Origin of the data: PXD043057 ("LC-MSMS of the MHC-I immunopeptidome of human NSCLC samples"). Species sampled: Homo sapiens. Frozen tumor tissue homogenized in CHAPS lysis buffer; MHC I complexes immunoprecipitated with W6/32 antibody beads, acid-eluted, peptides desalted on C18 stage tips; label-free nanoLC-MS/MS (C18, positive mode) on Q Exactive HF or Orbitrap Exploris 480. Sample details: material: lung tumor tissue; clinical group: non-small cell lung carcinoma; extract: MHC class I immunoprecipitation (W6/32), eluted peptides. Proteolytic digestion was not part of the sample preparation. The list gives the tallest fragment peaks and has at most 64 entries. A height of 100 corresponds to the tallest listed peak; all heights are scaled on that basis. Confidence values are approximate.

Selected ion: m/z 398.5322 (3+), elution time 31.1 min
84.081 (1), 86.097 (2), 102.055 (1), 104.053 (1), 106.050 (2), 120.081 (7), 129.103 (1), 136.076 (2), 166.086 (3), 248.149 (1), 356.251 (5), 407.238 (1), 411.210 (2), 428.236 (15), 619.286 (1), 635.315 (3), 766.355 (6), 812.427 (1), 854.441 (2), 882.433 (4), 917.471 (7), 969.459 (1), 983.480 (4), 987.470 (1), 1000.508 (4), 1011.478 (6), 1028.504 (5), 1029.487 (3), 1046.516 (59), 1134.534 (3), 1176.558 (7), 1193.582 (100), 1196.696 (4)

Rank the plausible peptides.
1. RRDMPRSEF, probability 99%

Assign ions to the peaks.
102.06 = E immonium | 104.05 = M immonium | 120.08 = F immonium | 166.09 = y1 | 411.21 = b3-NH3 | 428.24 = b3 | 635.32 = y5 | 766.36 = y6 | 812.43 = b6 | 882.43 = b7-NH3 | 1000.51 = a8 | 1011.48 = b8-NH3 | 1028.50 = b8 | 1193.58 = precursor

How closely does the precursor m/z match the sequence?
m/z (calc) = 398.5330; error = -2.0 ppm.